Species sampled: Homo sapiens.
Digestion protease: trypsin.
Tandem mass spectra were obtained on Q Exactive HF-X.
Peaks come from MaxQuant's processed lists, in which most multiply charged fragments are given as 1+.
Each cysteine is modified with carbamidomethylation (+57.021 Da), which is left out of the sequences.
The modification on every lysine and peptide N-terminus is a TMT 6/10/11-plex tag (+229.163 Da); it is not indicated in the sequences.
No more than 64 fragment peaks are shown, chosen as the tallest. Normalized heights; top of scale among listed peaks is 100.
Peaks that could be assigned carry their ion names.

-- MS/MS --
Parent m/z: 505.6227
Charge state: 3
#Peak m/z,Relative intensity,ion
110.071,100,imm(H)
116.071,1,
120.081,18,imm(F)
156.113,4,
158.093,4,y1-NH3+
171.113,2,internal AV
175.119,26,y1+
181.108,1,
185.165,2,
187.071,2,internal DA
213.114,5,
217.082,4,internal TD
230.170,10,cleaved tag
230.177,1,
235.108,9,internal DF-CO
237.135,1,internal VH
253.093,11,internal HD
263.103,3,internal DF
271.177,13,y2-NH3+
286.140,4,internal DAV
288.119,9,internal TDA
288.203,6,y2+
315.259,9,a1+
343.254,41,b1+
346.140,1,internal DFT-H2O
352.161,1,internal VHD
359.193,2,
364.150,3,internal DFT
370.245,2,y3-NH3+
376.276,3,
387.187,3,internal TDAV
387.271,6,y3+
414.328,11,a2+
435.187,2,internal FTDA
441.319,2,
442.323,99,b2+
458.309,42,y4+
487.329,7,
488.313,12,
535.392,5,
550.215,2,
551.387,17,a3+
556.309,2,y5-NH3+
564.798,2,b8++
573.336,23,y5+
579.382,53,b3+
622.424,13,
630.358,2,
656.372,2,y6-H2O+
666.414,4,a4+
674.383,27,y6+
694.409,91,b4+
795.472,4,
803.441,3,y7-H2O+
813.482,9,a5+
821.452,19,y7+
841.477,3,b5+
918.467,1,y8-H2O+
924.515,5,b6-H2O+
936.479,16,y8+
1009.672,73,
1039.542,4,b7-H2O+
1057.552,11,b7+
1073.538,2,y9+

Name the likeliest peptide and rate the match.
LVHDFTDAVIR
Estimated probability: 0.99
Could also be: none found

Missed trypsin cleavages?
Missed sites: 0.

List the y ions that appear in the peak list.
y1, y2, y3, y4, y5, y6, y7, y8 and y9.

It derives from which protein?
Cytochrome P450 4F12 (CYP4F12, Q9HCS2), residues 262 to 272.

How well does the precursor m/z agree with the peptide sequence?
By calculation the m/z is 505.6225, which means an error of +0.5 ppm.